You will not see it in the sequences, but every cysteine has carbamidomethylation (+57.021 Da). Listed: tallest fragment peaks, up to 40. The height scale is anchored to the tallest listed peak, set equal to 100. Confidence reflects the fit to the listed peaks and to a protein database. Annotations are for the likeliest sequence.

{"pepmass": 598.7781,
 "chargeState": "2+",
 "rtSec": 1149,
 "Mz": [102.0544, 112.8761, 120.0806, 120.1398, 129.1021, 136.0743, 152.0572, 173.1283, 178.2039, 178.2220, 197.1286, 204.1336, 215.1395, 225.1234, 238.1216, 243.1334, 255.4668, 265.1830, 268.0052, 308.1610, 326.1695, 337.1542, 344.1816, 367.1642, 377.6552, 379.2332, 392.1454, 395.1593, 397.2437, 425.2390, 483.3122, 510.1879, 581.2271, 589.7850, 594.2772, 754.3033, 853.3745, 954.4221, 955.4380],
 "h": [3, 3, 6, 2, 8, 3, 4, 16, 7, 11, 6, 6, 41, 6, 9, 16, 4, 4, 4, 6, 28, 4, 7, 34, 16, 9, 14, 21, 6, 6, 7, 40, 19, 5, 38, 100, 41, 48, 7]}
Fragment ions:
* 204.13 = y2 +GK
* 594.28 = y6
* 754.30 = y7 +C
* 377.66 = y7²⁺
* 853.37 = y8 +V
* 954.42 = y9 +T
* 243.13 = b2 +EL
* 344.18 = b3 +T
* 129.10 = y1-H2O
* 225.12 = b2-H2O
* 326.17 = b3-H2O
* 425.24 = b4-H2O
* 102.05 = a1
* 215.14 = a2
Top candidate: ELTVCSSSEGK
Confidence: 99%
Formula: C47H81N13O21S; Calculated mass: 1195.5391 Da; Backbone bonds with an ion: 5 of 10

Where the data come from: The sample: run type: standard; material: synthetic tryptic peptide pool. MS2 spectra: HCD, acquired on Orbitrap Fusion ETD. Source: synthetic peptides.